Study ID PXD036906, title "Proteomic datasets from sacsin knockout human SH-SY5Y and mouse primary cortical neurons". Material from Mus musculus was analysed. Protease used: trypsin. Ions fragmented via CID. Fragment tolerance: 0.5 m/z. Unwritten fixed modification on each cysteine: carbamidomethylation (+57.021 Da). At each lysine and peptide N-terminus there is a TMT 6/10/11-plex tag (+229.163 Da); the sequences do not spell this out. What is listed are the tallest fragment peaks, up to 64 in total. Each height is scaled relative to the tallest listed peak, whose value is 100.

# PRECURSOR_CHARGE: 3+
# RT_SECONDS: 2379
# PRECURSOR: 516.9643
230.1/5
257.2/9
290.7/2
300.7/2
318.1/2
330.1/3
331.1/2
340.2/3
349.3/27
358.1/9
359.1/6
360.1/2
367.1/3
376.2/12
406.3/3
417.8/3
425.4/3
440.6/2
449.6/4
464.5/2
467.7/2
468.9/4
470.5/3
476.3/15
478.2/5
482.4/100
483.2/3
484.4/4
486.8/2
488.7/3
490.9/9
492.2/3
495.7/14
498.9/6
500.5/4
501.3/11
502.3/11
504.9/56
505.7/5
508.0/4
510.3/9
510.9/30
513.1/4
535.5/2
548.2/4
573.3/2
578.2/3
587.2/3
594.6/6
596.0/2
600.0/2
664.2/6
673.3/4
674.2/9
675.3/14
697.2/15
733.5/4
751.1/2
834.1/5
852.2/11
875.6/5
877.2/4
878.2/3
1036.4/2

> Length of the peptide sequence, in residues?
It contains 10 residues.

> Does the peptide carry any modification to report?
No modification to report.

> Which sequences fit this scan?
1. SAIYSTPSHK: very high

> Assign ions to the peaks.
257.2: y2++, 349.3: y4++, 358.1: y1-H2O, 376.2: y1 or b5++, 501.3: b3, 510.9: prec-H2O+++, 513.1: y2, 587.2: b9++, 664.2: b4, 697.2: y4, 751.1: b5, 852.2: b6, 1036.4: b8

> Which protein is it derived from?
Zinc transporter ZIP10 (Slc39a10, Q6P5F6), residues 319 to 328.

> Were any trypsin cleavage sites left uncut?
No site was missed.